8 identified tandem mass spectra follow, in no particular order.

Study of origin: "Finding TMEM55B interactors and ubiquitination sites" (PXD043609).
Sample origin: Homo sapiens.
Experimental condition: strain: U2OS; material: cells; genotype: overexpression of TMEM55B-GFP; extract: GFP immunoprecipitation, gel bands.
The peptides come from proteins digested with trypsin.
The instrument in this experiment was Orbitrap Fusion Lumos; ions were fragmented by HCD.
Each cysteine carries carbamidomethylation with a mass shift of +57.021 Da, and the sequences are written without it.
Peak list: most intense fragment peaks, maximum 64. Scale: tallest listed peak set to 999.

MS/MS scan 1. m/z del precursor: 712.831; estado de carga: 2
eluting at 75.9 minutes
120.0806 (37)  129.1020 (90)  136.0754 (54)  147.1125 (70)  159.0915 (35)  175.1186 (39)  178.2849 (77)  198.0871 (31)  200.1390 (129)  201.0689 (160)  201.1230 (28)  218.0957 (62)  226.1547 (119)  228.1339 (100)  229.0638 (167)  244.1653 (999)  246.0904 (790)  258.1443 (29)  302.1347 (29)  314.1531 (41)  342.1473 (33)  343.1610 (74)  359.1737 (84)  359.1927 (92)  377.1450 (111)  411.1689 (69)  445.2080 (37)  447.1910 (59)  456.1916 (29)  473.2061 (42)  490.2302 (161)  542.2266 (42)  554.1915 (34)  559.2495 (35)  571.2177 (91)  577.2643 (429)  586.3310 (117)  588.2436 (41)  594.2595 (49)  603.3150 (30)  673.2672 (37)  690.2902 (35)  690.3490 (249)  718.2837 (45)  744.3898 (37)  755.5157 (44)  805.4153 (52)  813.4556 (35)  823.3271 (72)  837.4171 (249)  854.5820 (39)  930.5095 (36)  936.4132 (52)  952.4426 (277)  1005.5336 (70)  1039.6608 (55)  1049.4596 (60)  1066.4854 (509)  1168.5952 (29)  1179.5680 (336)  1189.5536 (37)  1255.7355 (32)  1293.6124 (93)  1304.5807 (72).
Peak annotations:
147.1125	y1+
244.1653	y2+
359.1927	y3+
490.2302	y4+
577.2643	y5+
690.3490	y6+
837.4171	y7+
952.4426	y8+
1179.5680	y10+
1293.6124	y11+
246.0904	b2+
359.1737	b3+
588.2436	b5+
129.1020	y1-H2O+
226.1547	y2-H2O+
473.2061	y4-NH3+
559.2495	y5-H2O+
229.0638	b2-NH3+
342.1473	b3-NH3+
456.1916	b4-NH3+
571.2177	b5-NH3+
718.2837	b6-NH3+
218.0957	a2+
200.1390	internal NL-CO
201.1230	internal IS
228.1339	internal NL
343.1610	internal LND
377.1450	internal NDF
447.1910	internal ISMD
120.0806	imm F
Potential peptides: {"MNLNDFISMDPK": "99%"}

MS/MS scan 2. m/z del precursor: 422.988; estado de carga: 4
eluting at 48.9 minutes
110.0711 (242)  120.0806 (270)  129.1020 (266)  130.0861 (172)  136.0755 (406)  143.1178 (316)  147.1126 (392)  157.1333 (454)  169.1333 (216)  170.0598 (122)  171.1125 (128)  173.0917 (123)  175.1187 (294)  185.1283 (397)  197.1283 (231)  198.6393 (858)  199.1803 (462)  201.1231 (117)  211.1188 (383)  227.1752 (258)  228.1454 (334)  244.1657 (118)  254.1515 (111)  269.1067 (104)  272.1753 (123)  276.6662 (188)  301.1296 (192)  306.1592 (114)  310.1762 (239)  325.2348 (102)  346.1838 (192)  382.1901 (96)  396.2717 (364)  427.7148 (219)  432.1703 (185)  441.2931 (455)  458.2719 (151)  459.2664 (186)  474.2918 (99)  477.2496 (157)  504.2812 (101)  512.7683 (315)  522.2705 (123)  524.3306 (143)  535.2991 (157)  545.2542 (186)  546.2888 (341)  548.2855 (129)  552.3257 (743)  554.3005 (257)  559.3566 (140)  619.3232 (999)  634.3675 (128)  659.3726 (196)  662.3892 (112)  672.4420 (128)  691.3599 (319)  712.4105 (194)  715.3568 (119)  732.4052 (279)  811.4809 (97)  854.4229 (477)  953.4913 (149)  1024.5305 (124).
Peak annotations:
147.1126	y1+
310.1762	y2+
554.3005	y4+
691.3599	y5+
346.1838	y5++
854.4229	y6+
427.7148	y6++
953.4913	y7+
477.2496	y7++
1024.5305	y8+
512.7683	y8++
228.1454	b2+
552.3257	b5+
276.6662	b5++
129.1020	y1-H2O+
130.0861	y1-NH3+
211.1188	b2-NH3+
535.2991	b5-NH3+
524.3306	a5+
382.1901	internal HML
432.1703	internal YHM
545.2542	internal YHML
110.0711	imm H
136.0755	imm Y
Potential peptides: {"ARPVQIAVYHMLYK": "99%"}

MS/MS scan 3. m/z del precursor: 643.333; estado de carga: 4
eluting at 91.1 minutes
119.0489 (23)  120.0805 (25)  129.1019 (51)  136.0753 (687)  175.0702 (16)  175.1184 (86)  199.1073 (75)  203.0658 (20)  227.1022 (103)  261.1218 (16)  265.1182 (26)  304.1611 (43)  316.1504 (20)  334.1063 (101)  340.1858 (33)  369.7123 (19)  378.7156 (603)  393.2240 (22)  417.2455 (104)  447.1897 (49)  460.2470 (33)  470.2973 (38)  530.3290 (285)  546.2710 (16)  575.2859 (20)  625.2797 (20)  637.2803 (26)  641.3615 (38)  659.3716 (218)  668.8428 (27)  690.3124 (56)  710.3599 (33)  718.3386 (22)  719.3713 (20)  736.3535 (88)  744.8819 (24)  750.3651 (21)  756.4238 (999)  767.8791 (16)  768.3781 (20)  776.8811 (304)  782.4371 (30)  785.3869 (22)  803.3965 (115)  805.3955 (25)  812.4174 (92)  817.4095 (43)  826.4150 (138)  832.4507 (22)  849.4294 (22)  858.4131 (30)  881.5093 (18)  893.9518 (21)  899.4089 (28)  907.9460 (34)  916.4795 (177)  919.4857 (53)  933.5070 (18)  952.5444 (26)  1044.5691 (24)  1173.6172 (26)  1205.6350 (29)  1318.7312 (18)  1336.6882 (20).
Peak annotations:
175.1184	y1+
304.1611	y2+
417.2455	y3+
530.3290	y4+
659.3716	y5+
756.4238	y6+
378.7156	y6++
919.4857	y7+
460.2470	y7++
203.0658	b2+
334.1063	b3+
447.1897	b4+
575.2859	b5+
690.3124	b6+
803.3965	b7+
916.4795	b8+
1044.5691	b9+
1173.6172	b10+
1336.6882	b11+
668.8428	b11++
719.3713	b12++
776.8811	b13++
826.4150	b14++
907.9460	b15++
641.3615	y5-H2O+
369.7123	y6-H2O++
785.3869	b7-H2O+
710.3599	b12-H2O++
767.8791	b13-H2O++
817.4095	b14-H2O++
175.0702	a2+
199.1073	internal PE-CO
227.1022	internal PE
261.1218	internal YP
265.1182	internal YT
316.1504	internal TDV
340.1858	internal PEI
470.2973	internal LKDI
136.0753	imm Y
768.3781	b13-H2O++ M+1
Potential peptides: {"SDMLKDIIKEYTDVYPEIIER": "99%"}

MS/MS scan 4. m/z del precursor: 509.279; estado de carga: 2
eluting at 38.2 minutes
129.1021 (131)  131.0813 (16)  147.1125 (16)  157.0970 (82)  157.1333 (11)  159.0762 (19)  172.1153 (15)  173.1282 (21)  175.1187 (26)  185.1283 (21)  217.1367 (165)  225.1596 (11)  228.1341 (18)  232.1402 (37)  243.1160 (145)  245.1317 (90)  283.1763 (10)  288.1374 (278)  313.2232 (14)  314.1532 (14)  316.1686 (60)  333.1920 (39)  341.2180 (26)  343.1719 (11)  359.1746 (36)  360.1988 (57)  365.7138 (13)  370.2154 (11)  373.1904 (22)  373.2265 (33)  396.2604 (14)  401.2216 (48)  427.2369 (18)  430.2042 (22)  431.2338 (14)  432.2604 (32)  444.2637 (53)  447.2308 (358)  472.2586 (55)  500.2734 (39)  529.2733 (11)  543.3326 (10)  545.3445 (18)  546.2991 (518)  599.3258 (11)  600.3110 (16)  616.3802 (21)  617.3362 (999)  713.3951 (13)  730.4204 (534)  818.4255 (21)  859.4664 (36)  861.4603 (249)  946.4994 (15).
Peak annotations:
175.1187	y1+
232.1402	y2+
360.1988	y3+
447.2308	y4+
546.2991	y5+
617.3362	y6+
730.4204	y7+
365.7138	y7++
861.4603	y8+
431.2338	y8++
157.0970	b2+
288.1374	b3+
401.2216	b4+
472.2586	b5+
343.1719	y3-NH3+
430.2042	y4-NH3+
529.2733	y5-NH3+
599.3258	y6-H2O+
600.3110	y6-NH3+
713.3951	y7-NH3+
129.1021	a2+
373.2265	a4+
444.2637	a5+
500.2734	precursor-H2O++
157.1333	internal LA-CO
185.1283	internal LA
217.1367	internal ML-CO
245.1317	internal ML
316.1686	internal MLA
Potential peptides: {"GVMLAVSQGR": "99%"}

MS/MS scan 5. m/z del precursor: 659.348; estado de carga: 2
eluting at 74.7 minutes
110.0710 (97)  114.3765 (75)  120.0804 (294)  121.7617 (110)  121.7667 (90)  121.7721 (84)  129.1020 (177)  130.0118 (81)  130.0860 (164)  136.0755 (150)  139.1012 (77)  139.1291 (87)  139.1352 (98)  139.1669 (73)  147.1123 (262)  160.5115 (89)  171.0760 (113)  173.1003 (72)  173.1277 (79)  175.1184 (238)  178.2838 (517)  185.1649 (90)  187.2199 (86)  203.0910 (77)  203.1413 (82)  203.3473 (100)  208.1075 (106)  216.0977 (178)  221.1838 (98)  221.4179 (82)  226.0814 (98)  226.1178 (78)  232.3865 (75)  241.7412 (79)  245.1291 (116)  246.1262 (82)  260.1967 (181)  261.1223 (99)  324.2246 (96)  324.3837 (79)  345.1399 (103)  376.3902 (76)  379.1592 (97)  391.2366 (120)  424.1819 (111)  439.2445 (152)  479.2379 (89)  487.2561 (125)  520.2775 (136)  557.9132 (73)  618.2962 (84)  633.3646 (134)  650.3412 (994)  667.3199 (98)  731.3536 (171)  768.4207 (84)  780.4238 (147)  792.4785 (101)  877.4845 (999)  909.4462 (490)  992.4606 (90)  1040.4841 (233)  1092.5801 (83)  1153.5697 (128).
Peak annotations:
147.1123	y1+
260.1967	y2+
391.2366	y3+
520.2775	y4+
633.3646	y5+
780.4238	y6+
877.4845	y7+
439.2445	y7++
1092.5801	y9+
226.1178	b2+
129.1020	y1-H2O+
130.0860	y1-NH3+
487.2561	y8-H2O++
208.1075	b2-H2O+
424.1819	b4-NH3+
667.3199	b6-H2O+
909.4462	b8-H2O+
1040.4841	b9-H2O+
1153.5697	b10-H2O+
650.3412	precursor-H2O++
216.0977	internal TN
245.1291	internal PF
618.2962	internal PFLEM
120.0804	imm F
Potential peptides: {"QPTNPFLEMIK": "99%"}

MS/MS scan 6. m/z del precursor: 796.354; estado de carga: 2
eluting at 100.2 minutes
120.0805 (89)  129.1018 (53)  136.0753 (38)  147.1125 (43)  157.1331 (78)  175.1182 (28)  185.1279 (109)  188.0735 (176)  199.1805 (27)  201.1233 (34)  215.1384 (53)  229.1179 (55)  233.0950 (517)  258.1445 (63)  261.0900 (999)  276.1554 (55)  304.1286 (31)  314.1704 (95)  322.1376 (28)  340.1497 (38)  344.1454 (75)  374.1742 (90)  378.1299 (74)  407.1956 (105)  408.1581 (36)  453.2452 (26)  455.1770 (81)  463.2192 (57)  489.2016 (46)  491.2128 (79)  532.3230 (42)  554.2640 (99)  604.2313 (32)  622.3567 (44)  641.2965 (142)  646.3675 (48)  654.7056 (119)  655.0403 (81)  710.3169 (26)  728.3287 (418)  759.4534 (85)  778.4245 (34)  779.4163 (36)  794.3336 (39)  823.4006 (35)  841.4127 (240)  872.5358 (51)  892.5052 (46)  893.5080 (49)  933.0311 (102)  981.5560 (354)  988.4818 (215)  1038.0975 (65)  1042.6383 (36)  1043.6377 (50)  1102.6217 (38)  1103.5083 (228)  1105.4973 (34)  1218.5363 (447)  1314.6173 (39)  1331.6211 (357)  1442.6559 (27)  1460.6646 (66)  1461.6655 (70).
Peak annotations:
147.1125	y1+
276.1554	y2+
407.1956	y3+
554.2640	y4+
641.2965	y5+
728.3287	y6+
841.4127	y7+
988.4818	y8+
1103.5083	y9+
1218.5363	y10+
1331.6211	y11+
1460.6646	y12+
261.0900	b2+
374.1742	b3+
489.2016	b4+
604.2313	b5+
129.1018	y1-H2O+
258.1445	y2-H2O+
710.3169	y6-H2O+
823.4006	y7-H2O+
1442.6559	y12-H2O+
233.0950	a2+
201.1233	internal LS
229.1179	internal ID
304.1286	internal SSF-H2O
322.1376	internal SSF
344.1454	internal IDD
378.1299	internal DDF
408.1581	internal FME
463.2192	internal DFLS
491.2128	internal IDDF
120.0805	imm F
1461.6655	y12+ M+1
Potential peptides: {"MEIDDFLSSFMEK": "99%"}

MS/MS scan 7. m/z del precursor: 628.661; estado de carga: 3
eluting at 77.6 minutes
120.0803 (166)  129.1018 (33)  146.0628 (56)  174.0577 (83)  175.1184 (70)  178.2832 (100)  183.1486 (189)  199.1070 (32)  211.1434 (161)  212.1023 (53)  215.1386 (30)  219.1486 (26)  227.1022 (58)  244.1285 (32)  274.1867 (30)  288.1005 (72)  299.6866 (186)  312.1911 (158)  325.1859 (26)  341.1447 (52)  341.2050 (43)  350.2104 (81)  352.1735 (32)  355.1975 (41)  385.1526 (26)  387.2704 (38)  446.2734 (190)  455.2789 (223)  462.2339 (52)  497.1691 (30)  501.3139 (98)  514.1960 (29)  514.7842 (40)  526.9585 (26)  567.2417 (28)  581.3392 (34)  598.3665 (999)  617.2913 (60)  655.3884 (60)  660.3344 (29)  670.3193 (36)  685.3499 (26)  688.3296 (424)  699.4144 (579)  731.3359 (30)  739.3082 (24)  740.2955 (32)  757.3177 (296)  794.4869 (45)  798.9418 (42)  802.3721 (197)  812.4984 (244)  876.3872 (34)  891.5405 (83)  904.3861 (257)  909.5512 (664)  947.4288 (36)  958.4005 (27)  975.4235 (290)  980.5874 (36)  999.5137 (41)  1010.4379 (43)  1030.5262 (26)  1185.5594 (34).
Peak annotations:
175.1184	y1+
274.1867	y2+
387.2704	y3+
501.3139	y4+
598.3665	y5+
299.6866	y5++
699.4144	y6+
350.2104	y6++
812.4984	y7+
909.5512	y8+
455.2789	y8++
980.5874	y9+
798.9418	y14++
174.0577	b1+
288.1005	b2+
385.1526	b3+
514.1960	b4+
757.3177	b6+
904.3861	b7+
975.4235	b8+
1185.5594	b10+
581.3392	y5-NH3+
341.2050	y6-H2O++
794.4869	y7-H2O+
891.5405	y8-H2O+
446.2734	y8-H2O++
497.1691	b4-NH3+
739.3082	b6-H2O+
740.2955	b6-NH3+
958.4005	b8-NH3+
146.0628	a1+
876.3872	a7+
947.4288	a8+
183.1486	internal PL-CO
199.1070	internal TP
211.1434	internal PL
212.1023	internal NP
215.1386	internal LT
227.1022	internal PE
244.1285	internal KD
312.1911	internal PLT
325.1859	internal PNI
341.1447	internal NPE
355.1975	internal PEK
462.2339	internal KDFA
617.2913	internal PEKDF
688.3296	internal PEKDFA
120.0803	imm F
Potential peptides: {"(ac)-MNPEKDFAPLTPNIVR": "99%"}

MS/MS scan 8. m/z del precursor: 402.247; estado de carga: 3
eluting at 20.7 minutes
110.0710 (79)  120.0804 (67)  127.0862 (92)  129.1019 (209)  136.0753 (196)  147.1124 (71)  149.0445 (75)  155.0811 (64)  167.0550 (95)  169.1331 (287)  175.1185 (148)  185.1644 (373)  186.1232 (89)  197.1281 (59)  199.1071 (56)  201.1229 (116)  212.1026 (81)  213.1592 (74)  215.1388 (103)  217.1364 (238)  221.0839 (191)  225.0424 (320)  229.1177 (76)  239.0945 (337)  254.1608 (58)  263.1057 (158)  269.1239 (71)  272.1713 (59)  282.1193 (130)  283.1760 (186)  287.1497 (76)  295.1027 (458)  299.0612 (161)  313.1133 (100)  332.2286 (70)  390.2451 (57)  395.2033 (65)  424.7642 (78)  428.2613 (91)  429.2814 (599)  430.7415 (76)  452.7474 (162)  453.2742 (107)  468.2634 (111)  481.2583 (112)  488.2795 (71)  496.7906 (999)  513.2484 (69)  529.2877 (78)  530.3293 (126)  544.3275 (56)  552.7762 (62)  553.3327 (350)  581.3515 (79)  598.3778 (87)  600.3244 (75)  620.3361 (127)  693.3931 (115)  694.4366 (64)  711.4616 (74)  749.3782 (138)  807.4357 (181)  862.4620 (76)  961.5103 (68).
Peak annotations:
175.1185	y1+
272.1713	y2+
598.3778	y5+
711.4616	y6+
424.7642	y7++
453.2742	y8++
496.7906	y9++
553.3327	y10++
213.1592	b2+
254.1608	y2-H2O+
468.2634	y4-NH3+
581.3515	y5-NH3+
694.4366	y6-NH3+
488.2795	y9-NH3++
544.3275	y10-H2O++
185.1644	a2+
282.1193	internal SGH
395.2033	internal LSGH
110.0710	imm H
Potential peptides: {"VLSGHLLGRPR": "99%"}